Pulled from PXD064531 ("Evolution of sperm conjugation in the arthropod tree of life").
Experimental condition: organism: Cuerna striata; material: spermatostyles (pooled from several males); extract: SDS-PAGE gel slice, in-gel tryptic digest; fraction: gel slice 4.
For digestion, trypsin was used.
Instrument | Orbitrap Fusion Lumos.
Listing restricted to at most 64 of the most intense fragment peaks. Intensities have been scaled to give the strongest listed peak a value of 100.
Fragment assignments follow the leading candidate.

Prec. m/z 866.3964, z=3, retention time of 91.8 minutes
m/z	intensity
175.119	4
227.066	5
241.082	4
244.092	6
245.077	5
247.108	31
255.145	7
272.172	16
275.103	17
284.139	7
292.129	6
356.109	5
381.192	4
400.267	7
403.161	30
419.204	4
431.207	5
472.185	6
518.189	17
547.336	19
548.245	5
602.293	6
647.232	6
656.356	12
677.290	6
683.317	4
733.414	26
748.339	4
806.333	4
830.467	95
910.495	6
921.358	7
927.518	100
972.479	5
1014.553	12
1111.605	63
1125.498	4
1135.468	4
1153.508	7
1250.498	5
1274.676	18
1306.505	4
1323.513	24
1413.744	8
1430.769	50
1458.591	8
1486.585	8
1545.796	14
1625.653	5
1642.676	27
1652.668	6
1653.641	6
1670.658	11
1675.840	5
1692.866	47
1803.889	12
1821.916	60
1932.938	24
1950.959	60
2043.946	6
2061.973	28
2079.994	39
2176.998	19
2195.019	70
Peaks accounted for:
175.119 y1
272.172 y2
400.267 y3
547.336 y4
733.414 y5
830.467 y6
927.518 y7
1014.553 y8
1111.605 y9
1274.676 y10
1430.769 y11
1545.796 y12
1692.866 y13
1821.916 y14
1950.959 y15
2079.994 y16
2195.019 y17
275.103 b2
403.161 b3
518.189 b4
647.232 b5
1323.513 b10
1486.585 b11
1670.658 b13
255.145 y2-NH3
910.495 y7-NH3
1413.744 y11-NH3
1675.840 y13-NH3
1803.889 y14-H2O
1932.938 y15-H2O
2061.973 y16-H2O
2176.998 y17-H2O
1653.641 b13-NH3
247.108 a2
1458.591 a11
1642.676 a13
227.066 internal DE-H2O
244.092 internal QD
245.077 internal DE
284.139 internal PW
292.129 internal YQ
381.192 internal PPW
419.204 internal FDR
431.207 internal PWF
548.245 internal EFDR
656.356 internal PPWFK
Proposed peptide: [Gln->pyro-Glu]-QYQDEEEFDRYPSPPWFKPR - 99%
Formula: C121H161N29O36
Monoisotopic mass: 2596.1659 Da
Matched intensity: 92%
Protein match: Uncharacterized protein (g.18630, A0A1B6FTU5)
Residues: 97-116
Observed mass: 2596.167 Da
Residues whose order the peaks leave open: Q1-Y2